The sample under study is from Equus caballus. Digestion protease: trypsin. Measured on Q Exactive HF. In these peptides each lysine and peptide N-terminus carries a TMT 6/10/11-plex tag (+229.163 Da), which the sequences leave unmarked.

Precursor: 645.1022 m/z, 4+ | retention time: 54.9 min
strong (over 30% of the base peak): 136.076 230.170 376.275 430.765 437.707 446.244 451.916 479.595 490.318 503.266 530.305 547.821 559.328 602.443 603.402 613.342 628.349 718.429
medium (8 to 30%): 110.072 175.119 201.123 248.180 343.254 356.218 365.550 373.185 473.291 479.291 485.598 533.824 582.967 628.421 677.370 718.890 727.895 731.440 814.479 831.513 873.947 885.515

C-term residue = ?
Lysine, i.e. K.

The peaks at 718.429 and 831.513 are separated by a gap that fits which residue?
The observed gap, 113.084, agrees with the residue mass of leucine or isoleucine (L/I), 113.084.

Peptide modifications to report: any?
None to report.

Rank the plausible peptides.
TGDKPHMQTYEIDLNK (prob. 0.99)

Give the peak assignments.
m/z 110.072: imm(H)
m/z 136.076: imm(Y)
m/z 230.170: whole tag
m/z 365.550: b6+++
m/z 376.275: y1
m/z 430.765: b4++
m/z 451.916: b8+++
m/z 473.291: y2-NH3
m/z 479.291: b5++
m/z 485.598: b9+++
m/z 490.318: y2
m/z 503.266: b3
m/z 547.821: b6++
m/z 582.967: b11+++
m/z 603.402: y3
m/z 613.342: b7++
m/z 677.370: b8++
m/z 718.429: y4
m/z 718.890: b9-H2O++
m/z 727.895: b9++
m/z 831.513: y5
m/z 873.947: b11++